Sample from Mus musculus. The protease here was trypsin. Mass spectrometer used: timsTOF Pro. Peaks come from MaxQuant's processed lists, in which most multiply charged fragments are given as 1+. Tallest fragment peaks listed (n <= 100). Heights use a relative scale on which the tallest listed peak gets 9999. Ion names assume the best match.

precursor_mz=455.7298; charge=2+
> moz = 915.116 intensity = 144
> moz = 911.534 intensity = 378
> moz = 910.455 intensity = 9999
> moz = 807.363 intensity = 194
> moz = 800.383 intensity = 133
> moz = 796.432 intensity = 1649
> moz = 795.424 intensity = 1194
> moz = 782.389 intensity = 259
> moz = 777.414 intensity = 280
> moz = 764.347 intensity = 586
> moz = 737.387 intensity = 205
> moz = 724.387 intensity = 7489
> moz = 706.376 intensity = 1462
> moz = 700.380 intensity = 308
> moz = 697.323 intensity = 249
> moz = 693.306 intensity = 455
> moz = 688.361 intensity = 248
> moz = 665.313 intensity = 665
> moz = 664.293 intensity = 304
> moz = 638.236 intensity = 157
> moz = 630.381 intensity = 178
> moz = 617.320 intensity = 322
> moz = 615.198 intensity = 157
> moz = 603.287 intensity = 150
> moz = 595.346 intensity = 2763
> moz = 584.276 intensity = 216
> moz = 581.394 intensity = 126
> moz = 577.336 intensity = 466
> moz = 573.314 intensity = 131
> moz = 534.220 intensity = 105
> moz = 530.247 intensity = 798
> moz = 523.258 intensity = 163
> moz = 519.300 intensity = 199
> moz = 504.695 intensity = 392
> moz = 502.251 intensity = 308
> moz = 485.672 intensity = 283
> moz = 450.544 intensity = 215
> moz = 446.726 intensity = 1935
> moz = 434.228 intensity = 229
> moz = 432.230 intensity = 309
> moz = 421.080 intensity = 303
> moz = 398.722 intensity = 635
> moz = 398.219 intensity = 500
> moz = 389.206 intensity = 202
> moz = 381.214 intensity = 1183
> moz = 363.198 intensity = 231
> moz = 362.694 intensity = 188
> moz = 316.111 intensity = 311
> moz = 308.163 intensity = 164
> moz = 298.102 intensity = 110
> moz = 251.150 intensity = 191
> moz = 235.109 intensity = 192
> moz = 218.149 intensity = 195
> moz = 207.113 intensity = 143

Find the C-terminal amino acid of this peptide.
Lysine [K].

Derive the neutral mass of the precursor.
909.445 Da, found by subtracting 1.00728 from the m/z and multiplying the difference by 2.

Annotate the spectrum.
{"y2": 218.149, "y3": 381.214, "y4": 595.346, "y5": 724.387, "y5++": 362.694, "y6": 795.424, "y6++": 398.219, "b3": 316.111, "b4": 530.247, "b5": 693.306, "b6": 764.347, "y4-H2O": 577.336, "y5-H2O": 706.376, "y6-H2O": 777.414, "y6-H2O++": 389.206, "b3-H2O": 298.102, "a4": 502.251, "a5": 665.313, "p-H2O++": 446.726, "p": 910.455, "int. YA-CO": 207.113, "int. YA": 235.109}

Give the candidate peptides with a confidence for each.
- DAEK(hib)YAK [high]

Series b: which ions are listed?
b3, b4, b5 and b6.

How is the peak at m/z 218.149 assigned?
mz=218.149; ion=y2; description=the last 2 residues (AK), charge 1+